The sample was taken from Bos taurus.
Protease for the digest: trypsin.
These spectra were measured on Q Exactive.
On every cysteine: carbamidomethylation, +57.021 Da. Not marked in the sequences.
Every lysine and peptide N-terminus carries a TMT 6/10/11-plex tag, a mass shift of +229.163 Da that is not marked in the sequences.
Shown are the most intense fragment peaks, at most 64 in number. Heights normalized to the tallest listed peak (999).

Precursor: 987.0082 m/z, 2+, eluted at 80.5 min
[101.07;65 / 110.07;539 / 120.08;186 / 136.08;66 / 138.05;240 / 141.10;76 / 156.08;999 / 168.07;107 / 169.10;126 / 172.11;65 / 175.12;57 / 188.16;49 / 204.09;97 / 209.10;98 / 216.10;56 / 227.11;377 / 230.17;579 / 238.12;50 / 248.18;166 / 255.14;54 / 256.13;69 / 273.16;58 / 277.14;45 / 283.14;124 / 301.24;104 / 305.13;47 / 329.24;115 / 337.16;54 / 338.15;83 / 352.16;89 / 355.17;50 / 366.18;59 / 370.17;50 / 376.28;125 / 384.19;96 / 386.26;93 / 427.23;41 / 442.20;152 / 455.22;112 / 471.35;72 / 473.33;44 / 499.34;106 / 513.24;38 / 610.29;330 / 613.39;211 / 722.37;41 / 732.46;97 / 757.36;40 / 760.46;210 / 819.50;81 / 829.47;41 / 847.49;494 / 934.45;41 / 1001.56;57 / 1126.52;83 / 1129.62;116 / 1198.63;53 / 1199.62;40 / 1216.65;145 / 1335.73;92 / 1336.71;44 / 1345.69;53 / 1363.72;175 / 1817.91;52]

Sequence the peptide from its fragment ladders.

Precursor (2+) at m/z 987.0082: neutral mass 1972.002 Da.

y ions read from the C-terminal end; the starting point is water plus a proton (19.018):
y1 156.08: +137.06 = H
y2 227.11: +71.03 = A
y3 355.17: +128.06 = Q
y4 442.20: +87.03 = S
y5 513.24: +71.04 = A
y6 610.29: +97.05 = P
y7 757.36: +147.07 = F
y ion 1126.52: +369.16 = an open gap
Whole peptide (MH+) minus the last y ion: 846.49 = an open gap

With a proton (1.007) as the starting point, the b ladder from the N-terminus reads:
b1 329.24: +328.23 = V with the terminal +229.16
b2 386.26: +57.02 = G
b3 499.34: +113.08 = L/I
b4 613.39: +114.05 = N
b5 760.46: +147.07 = F
b6 847.49: +87.03 = S
b8 1001.56: +154.07 = a mass that would fit G + P
b9 1129.62: +128.06 = Q
b10 1216.65: +87.03 = S
b11 1363.72: +147.07 = F

The steps fix VGLNFS{154.07}QSFPASQAH, where a mass stands for residues that they leave open. L stands for leucine or isoleucine, which have the same mass.

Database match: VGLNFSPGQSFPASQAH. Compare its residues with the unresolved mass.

154.07 Da is PG, whose residues add up to 154.074.
Peptide mass: 1972.001 Da (calculated).

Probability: 99%
Marked peaks:
y1+: 156.08
cleaved tag: 230.17
immonium H: 110.07
b6+: 847.49
y2+: 227.11
y6+: 610.29
b4+: 613.39
b5+: 760.46
immonium F: 120.08
b11+: 1363.72
y4+: 442.20
b10+: 1216.65
internal PA: 169.10
internal PGQ: 283.14
b9+: 1129.62
b1+: 329.24
internal PASQA: 455.22
b3+: 499.34
a1+: 301.24
y2-H2O+: 209.10
a5+: 732.46
internal PASQ: 384.19
b2+: 386.26
a11+: 1335.73
y11+: 1126.52
y3-NH3+: 338.15
a6+: 819.50
internal PA-CO: 141.10
a3+: 471.35
internal PAS: 256.13
immonium Q: 101.07
b8+: 1001.56
internal QS: 216.10
y3-H2O+: 337.16
b10-H2O+: 1198.63
y3+: 355.17
internal SPGQ: 370.17
internal PAS-H2O: 238.12
b6-H2O+: 829.47
y7+: 757.36
b10-NH3+: 1199.62
y5+: 513.24